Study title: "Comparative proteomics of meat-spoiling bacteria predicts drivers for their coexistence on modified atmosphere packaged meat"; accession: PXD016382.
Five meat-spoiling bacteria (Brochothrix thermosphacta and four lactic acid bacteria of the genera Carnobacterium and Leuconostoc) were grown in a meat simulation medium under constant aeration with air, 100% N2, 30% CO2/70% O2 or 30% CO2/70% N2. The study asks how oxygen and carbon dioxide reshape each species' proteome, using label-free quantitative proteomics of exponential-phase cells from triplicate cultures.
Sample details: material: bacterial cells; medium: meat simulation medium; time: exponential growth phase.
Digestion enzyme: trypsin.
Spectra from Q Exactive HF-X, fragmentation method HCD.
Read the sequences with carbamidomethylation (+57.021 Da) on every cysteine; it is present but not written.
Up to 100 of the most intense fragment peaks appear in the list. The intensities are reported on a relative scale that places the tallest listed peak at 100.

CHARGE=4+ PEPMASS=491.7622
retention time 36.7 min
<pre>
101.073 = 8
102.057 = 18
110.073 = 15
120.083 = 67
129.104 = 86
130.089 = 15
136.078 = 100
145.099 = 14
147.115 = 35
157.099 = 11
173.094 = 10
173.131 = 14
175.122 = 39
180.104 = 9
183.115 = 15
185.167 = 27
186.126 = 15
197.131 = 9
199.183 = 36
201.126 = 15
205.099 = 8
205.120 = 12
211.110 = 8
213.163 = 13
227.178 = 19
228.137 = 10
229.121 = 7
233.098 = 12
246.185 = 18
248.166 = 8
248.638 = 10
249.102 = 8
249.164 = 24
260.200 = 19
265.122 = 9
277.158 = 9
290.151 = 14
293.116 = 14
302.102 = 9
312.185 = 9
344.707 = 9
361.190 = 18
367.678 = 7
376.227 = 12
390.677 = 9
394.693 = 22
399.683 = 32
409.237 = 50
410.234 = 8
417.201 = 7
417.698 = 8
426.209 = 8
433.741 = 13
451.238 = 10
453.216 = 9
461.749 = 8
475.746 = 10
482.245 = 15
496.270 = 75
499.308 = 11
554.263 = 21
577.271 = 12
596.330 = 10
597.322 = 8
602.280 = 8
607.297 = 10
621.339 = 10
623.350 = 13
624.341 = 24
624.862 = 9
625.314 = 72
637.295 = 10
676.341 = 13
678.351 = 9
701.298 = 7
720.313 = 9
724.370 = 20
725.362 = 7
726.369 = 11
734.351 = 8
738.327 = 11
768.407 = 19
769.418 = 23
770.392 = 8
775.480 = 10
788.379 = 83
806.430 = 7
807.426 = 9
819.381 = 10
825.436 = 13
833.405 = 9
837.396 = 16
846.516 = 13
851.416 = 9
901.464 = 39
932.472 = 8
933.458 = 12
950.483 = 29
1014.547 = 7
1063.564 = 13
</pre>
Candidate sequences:
- LNQHQETVILYESPHR [confident]
Elemental formula: C86H134N26O27
Calculated monoisotopic mass: 1962.9912 Da
Precursor error: +14.5 ppm
Explained intensity: 41%
Bond coverage: 10 of 15
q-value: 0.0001
Taxon: Carnobacterium divergens
Measured neutral mass: 1963.020 Da
Identified fragments: immonium Q (101.073), immonium E (102.057), immonium H (110.073), immonium Y (136.078), y1+ (175.122), y3++ (205.120), b2-NH3+ (211.110), b2+ (228.137), y4++ (248.638), y2+ (312.185), y6++ (394.693), y3+ (409.237), b7-H2O++ (417.201), b7-NH3++ (417.698), b7++ (426.209), y7++ (451.238), b8++ (475.746), y4+ (496.270), y5-H2O+ (607.297), y5+ (625.314), b12-NH3++ (726.369), y6+ (788.379), b7-H2O+ (833.405), b7+ (851.416), y7+ (901.464), b8-H2O+ (932.472), b8-NH3+ (933.458), b8+ (950.483), y8+ (1014.547), b9+ (1063.564)